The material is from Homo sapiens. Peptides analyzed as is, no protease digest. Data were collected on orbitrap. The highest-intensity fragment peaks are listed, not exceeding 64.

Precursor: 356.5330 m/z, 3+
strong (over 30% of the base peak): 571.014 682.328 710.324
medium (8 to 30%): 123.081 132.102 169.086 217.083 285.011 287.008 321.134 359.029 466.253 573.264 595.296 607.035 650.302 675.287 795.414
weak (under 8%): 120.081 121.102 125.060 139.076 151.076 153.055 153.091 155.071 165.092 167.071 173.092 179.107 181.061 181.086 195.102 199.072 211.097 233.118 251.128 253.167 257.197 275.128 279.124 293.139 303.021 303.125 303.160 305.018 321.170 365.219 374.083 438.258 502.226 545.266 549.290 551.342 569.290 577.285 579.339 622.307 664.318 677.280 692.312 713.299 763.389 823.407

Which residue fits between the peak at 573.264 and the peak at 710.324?
Delta = 137.060; match: histidine (H) (residue mass 137.059).

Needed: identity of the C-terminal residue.
Residue: leucine or isoleucine (L/I).

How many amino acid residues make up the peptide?
Its length is 9 residues.

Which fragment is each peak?
132.102 → y1 +L
502.226 → b4
573.264 → b5 +A
710.324 → b6 +H
823.407 → b7 +L
692.312 → b6-H2O
217.083 → a2
545.266 → a5
682.328 → a6
795.414 → a7

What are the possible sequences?
DETRAHLLL - fairly high

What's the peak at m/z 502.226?
m/z 502.226 is labelled b4, which refers to the first 4 residues (DETR), charge 1+.

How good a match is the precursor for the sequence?
The calculated m/z is 356.5330, so the error is +0.1 ppm.

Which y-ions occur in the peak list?
y1.